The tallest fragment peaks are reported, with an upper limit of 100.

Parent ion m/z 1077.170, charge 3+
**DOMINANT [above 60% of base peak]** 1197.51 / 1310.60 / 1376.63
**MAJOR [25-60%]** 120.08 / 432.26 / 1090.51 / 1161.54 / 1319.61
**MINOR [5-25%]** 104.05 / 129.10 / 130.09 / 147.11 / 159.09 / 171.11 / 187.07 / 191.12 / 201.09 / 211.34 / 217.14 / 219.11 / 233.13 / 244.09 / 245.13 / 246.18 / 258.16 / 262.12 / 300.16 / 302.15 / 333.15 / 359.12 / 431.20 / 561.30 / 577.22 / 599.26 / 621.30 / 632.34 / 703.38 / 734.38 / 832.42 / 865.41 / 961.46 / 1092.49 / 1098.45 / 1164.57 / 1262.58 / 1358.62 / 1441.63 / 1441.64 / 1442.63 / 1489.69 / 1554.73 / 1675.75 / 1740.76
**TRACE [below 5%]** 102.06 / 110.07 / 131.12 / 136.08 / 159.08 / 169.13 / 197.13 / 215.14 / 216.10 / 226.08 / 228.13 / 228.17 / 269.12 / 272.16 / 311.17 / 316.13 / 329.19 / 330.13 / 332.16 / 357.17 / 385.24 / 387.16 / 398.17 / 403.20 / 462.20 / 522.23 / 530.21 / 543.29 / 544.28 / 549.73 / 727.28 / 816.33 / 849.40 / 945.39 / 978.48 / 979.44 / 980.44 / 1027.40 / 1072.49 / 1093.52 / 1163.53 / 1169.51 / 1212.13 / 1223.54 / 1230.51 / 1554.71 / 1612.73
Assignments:
y(1) +K	147.11
y(2) +V	246.18
y(3) +W	432.26
y(4) +E	561.30
y(5) +A	632.34
y(6) +A	703.38
y(7) +E	832.42
y(8) +E	961.46
y(9) +E	1090.51
y(10) +A	1161.54
y(11) +T	1262.58
y(12) +G	1319.61
y(13) +G	1376.63
b(2) +AF	219.11
b(3) +N	333.15
b(4) +E	462.20
b(5) +D	577.22
b(9)	1027.40
b(10) +A	1098.45
b(10)^2	549.73
b(11) +V	1197.51
b(11)^2	599.26
b(12) +I	1310.60
b(13) +M	1441.64
b(14) +I	1554.73
y(1)-18	129.10
y(1)-17	130.09
y(2)-18	228.17
y(4)-18	543.29
y(4)-17	544.28
y(9)-18	1072.49
y(13)-18	1358.62
b(3)-17	316.13
a(2)	191.12
int GT	159.08
int AV	171.11
int GE	187.07
int AE	201.09
int GGT	216.10
int IM-28	217.14
int NE-18	226.08
int IGG	228.13
int NE	244.09
int IM	245.13
int FN	262.12
int IGE	300.16
int MIG	302.15
int AEE	330.13
int GEIG	357.17
int NED	359.12
int AEW	387.16
int MIGE	431.20
int PDTHA	522.23
int PDTHAV	621.30
Imm-E	102.06
Imm-M	104.05
Imm-H	110.07
Imm-F	120.08
Imm-W	159.09
Ranked matches:
1. AFNEDPDTHAVIMIGEIGGTAEEEAAEWVK 99%
Theoretical neutral mass: 3228.4921 Da
Bonds covered: 23 of 29
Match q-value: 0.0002
Observed mass: 3228.488 Da
Order taken from the database: A1-F2, P6-H9, G15-I17

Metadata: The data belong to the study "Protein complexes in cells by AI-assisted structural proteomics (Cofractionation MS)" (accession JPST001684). Taxonomy: Bacillus subtilis subsp. subtilis str. 168. Conditions of this sample: strain: 168. Peptides were generated by digestion with trypsin. Data acquired on Q Exactive.